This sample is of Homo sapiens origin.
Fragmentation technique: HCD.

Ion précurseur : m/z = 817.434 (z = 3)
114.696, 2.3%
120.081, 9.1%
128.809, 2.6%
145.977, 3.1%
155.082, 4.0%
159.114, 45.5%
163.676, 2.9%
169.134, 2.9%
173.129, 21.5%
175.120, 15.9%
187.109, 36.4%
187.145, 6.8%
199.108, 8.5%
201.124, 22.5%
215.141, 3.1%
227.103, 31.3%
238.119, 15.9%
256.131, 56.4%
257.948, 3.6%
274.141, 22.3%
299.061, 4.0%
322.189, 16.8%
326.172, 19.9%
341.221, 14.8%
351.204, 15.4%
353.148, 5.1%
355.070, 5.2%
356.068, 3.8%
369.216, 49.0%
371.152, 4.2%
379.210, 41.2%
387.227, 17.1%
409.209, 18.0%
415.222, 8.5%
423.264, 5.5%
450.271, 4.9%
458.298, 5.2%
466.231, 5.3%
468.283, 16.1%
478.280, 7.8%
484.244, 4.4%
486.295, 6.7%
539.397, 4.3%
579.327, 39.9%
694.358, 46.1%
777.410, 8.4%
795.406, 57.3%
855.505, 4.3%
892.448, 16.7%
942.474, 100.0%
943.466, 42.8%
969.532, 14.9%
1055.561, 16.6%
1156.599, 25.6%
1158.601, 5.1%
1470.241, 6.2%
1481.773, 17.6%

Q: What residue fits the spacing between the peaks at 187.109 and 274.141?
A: The gap is 87.032, which matches serine (S), residue mass 87.032.

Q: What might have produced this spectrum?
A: SVSLVDPGTLPEVTLFTDTVGFR (99%)

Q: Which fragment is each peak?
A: y8 = 942.474, y7 = 795.406, b3-18 = 256.131, b4-18 = 369.216, y6 = 694.358, a2 = 159.114, y3 = 379.210, y5 = 579.327, b2 = 187.109, internal PE = 227.103, y10 = 1156.599, internal SL = 201.124, b3 = 274.141, internal SL-28 = 173.129, internal PEV = 326.172, y13 = 1481.773, b4 = 387.227, y2 = 322.189, y9 = 1055.561, b5-18 = 468.283, y1 = 175.120, b10 = 969.532, imm. F = 120.081, internal SLVD = 415.222, internal PE-28 = 199.108, y4 = 478.280, internal TL-28 = 187.145, b5 = 486.295, a5 = 458.298, internal PG = 155.082, internal TL = 215.141

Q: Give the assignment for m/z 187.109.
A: That peak, m/z 187.109, is b2: the first 2 residues (SV), charge 1+.

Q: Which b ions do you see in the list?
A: b2, b3, b4, b5 and b10.

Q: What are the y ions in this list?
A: y1, y2, y3, y4, y5, y6, y7, y8, y9, y10 and y13.